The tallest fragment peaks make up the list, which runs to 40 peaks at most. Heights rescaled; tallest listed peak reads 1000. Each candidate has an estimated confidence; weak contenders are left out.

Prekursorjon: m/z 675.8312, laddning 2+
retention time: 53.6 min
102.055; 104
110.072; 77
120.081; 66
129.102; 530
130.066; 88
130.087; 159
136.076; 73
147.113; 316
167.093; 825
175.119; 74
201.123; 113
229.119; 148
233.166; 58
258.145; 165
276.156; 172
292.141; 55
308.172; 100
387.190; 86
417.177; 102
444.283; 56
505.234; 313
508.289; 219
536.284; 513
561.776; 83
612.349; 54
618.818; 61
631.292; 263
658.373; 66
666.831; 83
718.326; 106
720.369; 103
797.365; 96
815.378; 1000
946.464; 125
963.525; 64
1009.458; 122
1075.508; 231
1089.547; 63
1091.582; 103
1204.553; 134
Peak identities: 815.378: y7; 129.102: y1-H2O; 536.284: b4; 147.113: y1; 505.234: y8(2+); 631.292: y5; 1075.508: b9; 508.289: a4; 276.156: y2; 258.145: y2-H2O; 130.087: y1-NH3; 229.119: b2; 1204.553: b10; 946.464: b8; 1009.458: y8; 201.123: a2; 718.326: y6; 102.055: E immonium; 720.369: b6; 308.172: internal LH[+57.0215]; 797.365: y7-H2O; 387.190: y3-H2O; 561.776: y9(2+); 666.831: precursor-H2O(2+); 110.072: H immonium; 292.141: internal H[+57.0215]P
Potential peptides:
  DLLH[+57.0215]PSPEEEK (fairly high)
Mods: carbamidomethylation on H4 | Molecular formula: C58H91N15O22 | Error: +1.1 ppm | Matched intensity: 76% | Source protein: Small ribosomal subunit protein eS27 (RPS27, P42677) | Residues: 6-16 | Protein's organism: Homo sapiens | Precursor neutral mass: 1349.648 Da

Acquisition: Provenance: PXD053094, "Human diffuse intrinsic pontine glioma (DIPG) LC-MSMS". The sample was prepared from Homo sapiens. Sample conditions: material: anti-Flag immunoprecipitate from whole-cell lysate; extract: Flag affinity pull-down, SDS-PAGE gel bands. Protease used: trypsin. Data were collected with HCD fragmentation on Q Exactive HF.